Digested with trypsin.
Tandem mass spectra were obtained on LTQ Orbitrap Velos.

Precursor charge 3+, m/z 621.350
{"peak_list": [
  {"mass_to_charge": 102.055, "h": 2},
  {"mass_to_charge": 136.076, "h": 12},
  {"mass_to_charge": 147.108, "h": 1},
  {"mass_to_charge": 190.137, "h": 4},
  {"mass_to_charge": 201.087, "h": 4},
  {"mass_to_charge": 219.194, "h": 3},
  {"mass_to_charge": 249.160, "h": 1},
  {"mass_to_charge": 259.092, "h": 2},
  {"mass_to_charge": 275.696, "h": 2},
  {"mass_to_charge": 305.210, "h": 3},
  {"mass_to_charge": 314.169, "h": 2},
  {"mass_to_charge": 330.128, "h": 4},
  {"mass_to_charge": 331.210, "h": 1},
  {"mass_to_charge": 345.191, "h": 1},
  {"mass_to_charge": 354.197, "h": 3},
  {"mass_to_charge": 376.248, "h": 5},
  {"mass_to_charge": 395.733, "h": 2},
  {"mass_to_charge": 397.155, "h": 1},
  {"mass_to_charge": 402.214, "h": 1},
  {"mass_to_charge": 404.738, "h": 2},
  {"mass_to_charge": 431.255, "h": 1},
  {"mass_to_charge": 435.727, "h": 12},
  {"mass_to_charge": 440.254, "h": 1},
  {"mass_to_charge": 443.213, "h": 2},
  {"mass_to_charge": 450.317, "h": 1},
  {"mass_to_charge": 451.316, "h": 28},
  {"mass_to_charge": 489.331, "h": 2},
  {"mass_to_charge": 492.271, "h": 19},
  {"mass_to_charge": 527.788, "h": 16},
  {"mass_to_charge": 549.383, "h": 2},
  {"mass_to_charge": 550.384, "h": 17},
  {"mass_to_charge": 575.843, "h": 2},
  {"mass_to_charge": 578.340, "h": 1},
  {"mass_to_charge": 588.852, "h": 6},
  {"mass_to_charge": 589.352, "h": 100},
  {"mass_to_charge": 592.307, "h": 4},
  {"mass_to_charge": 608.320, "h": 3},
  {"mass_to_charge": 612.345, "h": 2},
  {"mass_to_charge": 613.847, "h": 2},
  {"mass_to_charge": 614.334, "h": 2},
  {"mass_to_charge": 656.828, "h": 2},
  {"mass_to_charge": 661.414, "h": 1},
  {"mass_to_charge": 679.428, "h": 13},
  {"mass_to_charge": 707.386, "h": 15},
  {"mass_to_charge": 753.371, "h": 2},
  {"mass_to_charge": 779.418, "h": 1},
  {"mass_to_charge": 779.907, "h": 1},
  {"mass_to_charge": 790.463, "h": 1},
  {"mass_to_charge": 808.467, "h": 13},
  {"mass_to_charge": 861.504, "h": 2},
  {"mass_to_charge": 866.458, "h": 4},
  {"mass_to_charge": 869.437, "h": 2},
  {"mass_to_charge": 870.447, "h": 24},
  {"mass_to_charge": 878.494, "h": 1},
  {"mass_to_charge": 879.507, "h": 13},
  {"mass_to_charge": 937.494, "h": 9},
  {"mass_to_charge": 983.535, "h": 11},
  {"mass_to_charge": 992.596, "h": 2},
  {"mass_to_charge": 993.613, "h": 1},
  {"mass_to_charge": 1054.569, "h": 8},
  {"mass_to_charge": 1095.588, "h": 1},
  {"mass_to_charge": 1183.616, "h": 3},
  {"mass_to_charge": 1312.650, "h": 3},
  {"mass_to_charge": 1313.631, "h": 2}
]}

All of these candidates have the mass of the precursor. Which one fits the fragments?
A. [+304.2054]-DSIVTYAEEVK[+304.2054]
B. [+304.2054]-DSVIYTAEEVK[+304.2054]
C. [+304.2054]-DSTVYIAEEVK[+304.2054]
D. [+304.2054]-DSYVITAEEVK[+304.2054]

Final answer: C, [+304.2054]-DSTVYIAEEVK[+304.2054]. The number of matched b and y ions is 12 for A, 12 for B, 16 for C and 12 for D.

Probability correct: 0.99
Ion assignments:
451.316  y1
550.384  y2
275.696  y2++
679.428  y3
808.467  y4
404.738  y4++
879.507  y5
440.254  y5++
992.596  y6
608.320  b3
707.386  b4
870.447  b5
983.535  b6
1054.569  b7
1183.616  b8
1312.650  b9
661.414  y3-H2O
331.210  y3-H2O++
790.463  y4-H2O
395.733  y4-H2O++
861.504  y5-H2O
431.255  y5-H2O++
201.087  internal AE
259.092  internal EE
314.169  internal IAE
330.128  internal AEE
443.213  internal IAEE
102.055  imm E
136.076  imm Y
305.210  cleaved tag